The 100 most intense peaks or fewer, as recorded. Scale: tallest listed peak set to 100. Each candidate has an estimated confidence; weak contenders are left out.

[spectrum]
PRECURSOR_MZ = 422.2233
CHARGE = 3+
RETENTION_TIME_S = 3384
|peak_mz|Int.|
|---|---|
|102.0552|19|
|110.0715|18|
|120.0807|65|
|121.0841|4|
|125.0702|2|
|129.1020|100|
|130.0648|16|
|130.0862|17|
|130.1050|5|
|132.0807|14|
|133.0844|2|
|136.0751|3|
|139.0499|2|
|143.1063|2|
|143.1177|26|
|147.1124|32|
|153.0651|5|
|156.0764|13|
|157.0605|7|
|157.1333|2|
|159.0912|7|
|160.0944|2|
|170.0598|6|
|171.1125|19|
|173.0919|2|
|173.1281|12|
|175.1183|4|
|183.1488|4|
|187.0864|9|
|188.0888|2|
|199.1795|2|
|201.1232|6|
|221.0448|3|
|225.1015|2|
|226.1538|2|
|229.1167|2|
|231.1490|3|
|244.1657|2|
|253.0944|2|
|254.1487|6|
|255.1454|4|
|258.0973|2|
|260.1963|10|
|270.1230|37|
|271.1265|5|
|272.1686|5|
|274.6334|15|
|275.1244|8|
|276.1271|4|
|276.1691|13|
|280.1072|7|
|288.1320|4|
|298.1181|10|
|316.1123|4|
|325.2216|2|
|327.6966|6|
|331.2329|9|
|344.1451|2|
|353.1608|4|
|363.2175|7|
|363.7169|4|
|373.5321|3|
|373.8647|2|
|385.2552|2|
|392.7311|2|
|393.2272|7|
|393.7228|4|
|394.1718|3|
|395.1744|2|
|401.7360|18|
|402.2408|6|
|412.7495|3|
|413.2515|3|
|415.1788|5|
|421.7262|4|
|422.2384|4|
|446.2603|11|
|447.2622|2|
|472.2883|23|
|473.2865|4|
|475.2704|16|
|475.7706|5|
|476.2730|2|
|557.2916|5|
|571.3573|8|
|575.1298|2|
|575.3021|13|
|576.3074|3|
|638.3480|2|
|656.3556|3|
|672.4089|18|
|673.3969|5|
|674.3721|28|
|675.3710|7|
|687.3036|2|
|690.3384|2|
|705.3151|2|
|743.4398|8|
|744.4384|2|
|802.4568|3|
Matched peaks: 102.06: a1 | 120.08: imm. F | 121.08: imm. F isotope | 129.10: y1-H2O | 130.09: y1-NH3 | 130.11: y1-H2O isotope | 147.11: y1 | 159.09: imm. W | 160.09: imm. W isotope | 260.20: y2 | 288.13: a2 | 298.12: b2-H2O | 316.11: int. EDA | 331.23: y3 | 344.15: int. VED | 392.73: y7-H2O++ | 393.23: y7-NH3++ | 401.74: y7++ | 402.24: y7++ isotope | 415.18: int. VEDA | 446.26: y4 | 447.26: y4 isotope | 475.27: y8++ | 475.77: y8++ isotope | 476.27: y8++ 2nd isotope | 557.29: y5-H2O | 575.30: y5 | 576.31: y5 isotope | 656.36: y6-H2O | 674.37: y6 | 675.37: y6 isotope
Call: EWFKVEDAIK (almost certain)
PTMs: none
Chemical formula: C60H89N13O17
Monoisotopic mass: 1263.6499 Da
Mass error: -1.5 ppm
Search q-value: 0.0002
Measured neutral mass: 1263.648 Da
Residues the ladder does not order: E1-W2

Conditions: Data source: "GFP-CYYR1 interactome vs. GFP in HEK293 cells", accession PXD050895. Species: Homo sapiens. Sample conditions: strain: HEK293; material: cell lysate; extract: GFP-Trap affinity pull-down. The protease used was trypsin. Mass spectrometer Q Exactive HF-X, fragmentation HCD.